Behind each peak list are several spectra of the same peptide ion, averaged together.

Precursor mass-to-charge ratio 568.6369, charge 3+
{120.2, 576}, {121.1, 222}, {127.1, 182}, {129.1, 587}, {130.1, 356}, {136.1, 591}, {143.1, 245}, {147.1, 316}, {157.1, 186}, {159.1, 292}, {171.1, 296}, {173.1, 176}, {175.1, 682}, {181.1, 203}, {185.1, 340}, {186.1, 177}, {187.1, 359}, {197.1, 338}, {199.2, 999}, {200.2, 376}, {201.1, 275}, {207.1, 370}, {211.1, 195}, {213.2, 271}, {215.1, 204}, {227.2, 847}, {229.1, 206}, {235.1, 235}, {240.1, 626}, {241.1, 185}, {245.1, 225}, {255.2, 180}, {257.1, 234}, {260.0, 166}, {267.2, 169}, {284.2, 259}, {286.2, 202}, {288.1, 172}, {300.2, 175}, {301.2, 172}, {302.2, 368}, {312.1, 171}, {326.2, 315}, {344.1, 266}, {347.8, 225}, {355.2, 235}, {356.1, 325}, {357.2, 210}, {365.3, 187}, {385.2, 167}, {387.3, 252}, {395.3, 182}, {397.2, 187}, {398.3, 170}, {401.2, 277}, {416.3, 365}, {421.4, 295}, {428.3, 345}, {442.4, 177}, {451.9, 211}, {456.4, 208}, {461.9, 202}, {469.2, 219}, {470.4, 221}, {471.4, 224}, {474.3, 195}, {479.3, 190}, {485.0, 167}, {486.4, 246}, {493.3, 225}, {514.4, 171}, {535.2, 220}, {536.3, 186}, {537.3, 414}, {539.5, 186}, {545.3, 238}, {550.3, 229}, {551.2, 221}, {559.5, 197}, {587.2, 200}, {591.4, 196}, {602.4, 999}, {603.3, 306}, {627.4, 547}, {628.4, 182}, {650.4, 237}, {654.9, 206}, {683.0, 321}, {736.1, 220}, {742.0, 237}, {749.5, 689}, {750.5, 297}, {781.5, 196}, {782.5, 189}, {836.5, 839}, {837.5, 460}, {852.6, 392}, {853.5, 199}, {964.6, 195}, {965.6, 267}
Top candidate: LLVADDLQSFGEQLR - secure
PTMs: none; Bonds covered: 11 of 14; Stretches of unproven order: Q13-L14
Fragment ions: 602.4: y5, 227.2: b2, 836.5: y7, 749.5: y6, 175.1: y1, 120.2: immonium F, 627.4: b6, 837.5: y7 isotope, 416.3: y3, 326.2: b3, 603.3: y5 isotope, 750.5: y6 isotope, 545.3: y4, 964.6: y8, 397.2: b4, 157.1: y1-H2O, 539.5: y9++, 628.4: b6 isotope

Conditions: The sample was prepared from Zea mays. The technique used to fragment the peptides was HCD. Fragments were measured at unit resolution, so match them within 0.5 m/z.